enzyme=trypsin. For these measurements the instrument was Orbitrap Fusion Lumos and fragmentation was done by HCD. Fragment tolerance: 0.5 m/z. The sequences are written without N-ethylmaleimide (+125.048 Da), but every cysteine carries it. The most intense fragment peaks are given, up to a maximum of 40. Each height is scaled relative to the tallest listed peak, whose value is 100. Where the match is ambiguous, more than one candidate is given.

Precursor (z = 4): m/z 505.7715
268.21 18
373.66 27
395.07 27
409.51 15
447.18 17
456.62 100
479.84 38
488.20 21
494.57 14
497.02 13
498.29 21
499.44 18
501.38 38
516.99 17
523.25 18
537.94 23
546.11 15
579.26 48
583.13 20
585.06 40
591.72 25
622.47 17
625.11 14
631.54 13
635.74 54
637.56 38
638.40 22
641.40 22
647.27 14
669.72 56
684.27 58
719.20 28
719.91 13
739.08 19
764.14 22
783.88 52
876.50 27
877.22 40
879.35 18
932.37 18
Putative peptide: PGLWEVGVHIADVTHYVK [high]
Modified residues: none | Mass error: -0.4 ppm | Intensity explained: 45% | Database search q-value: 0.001 | Stretches of unproven order: P1-L3, E5-V6, A11-D12, H15-K18
Explained peaks: 669.72 = y12 2+, 783.88 = y14 2+, 877.22 = y15 2+, 585.06 = y15 3+, 501.38 = p-H2O 4+, 637.56 = b12 2+, 395.07 = y10 3+, 373.66 = y6 2+, 591.72 = y10 2+, 641.40 = y11 2+, 488.20 = b9 2+, 583.13 = b5 or y10-H2O 2+, 523.25 = y9 2+ or y14 3+, 268.21 = b3, 932.37 = y8, 447.18 = y12 3+, 546.11 = y4, 647.27 = y5